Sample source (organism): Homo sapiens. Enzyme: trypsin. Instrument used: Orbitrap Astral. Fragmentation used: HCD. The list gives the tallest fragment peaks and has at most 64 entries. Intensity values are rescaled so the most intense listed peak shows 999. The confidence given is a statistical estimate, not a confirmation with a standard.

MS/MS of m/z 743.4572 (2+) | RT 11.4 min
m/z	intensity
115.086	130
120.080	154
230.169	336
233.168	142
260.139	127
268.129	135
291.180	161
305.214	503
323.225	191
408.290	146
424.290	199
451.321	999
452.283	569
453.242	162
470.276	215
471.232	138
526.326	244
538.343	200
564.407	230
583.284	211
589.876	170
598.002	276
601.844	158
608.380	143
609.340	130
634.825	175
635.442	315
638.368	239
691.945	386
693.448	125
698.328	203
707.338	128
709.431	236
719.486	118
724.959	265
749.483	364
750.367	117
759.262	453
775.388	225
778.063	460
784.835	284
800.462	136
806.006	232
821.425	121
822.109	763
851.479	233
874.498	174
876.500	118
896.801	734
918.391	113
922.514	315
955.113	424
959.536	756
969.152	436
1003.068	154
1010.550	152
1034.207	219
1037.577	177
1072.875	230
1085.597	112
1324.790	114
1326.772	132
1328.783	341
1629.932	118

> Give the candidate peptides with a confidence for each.
  (tmtpro)-FWVNALK(tmtpro)	confident

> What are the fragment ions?
451.321 = y1, 452.283 = b1, 305.214 = tag ion, 749.483 = y4, 635.442 = y3, 922.514 = b5, 638.368 = b2, 709.431 = a3, 851.479 = b4, 564.407 = y2, 424.290 = a1, 120.080 = imm. F

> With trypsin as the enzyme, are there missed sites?
Zero.

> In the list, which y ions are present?
y1, y2, y3 and y4.